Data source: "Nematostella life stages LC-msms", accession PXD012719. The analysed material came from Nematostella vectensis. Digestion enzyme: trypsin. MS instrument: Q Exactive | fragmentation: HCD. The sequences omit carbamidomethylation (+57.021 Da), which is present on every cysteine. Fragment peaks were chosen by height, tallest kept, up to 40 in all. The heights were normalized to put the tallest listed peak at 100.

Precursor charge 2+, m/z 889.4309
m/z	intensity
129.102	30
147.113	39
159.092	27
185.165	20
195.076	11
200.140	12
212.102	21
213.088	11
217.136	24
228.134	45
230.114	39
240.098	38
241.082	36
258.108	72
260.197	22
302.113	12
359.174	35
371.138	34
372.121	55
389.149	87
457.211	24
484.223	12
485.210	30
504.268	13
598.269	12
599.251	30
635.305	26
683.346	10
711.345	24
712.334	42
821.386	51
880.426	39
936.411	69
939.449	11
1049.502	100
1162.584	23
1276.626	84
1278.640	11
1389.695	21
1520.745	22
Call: QEMINIIDWMDEIK [confident]
Chemical formula: C78H124N18O25S2 | Calculated monoisotopic mass: 1776.8426 Da | Mass error: +2.6 ppm | Explained intensity: 90% | Cleavages seen: 11 of 13 | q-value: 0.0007 | Observed mass: 1776.847 Da | Peptide ends: one end was not made by the enzyme | Residues the ladder does not order: Q1-E2, D11-E12
Peak identities:
129.102	30	y1-H2O
147.113	39	y1
159.092	27	Imm-W
185.165	20	?
195.076	11	?
200.140	12	int. IN-CO
212.102	21	?
213.088	11	?
217.136	24	?
228.134	45	int. IN
230.114	39	a2
240.098	38	b2-H2O
241.082	36	b2-NH3
258.108	72	b2
260.197	22	y2
302.113	12	int. DW
359.174	35	int. MIN
371.138	34	b3-H2O
372.121	55	b3-NH3
389.149	87	b3
457.211	24	?
484.223	12	b4-H2O
485.210	30	b4-NH3
504.268	13	y4
598.269	12	b5-H2O
599.251	30	b5-NH3
635.305	26	y5
683.346	10	?
711.345	24	b6-H2O
712.334	42	b6-NH3
821.386	51	y6
880.426	39	parent-H2O²⁺
936.411	69	y7
939.449	11	b8-H2O
1049.502	100	y8
1162.584	23	y9
1276.626	84	y10
1278.640	11	?
1389.695	21	y11
1520.745	22	y12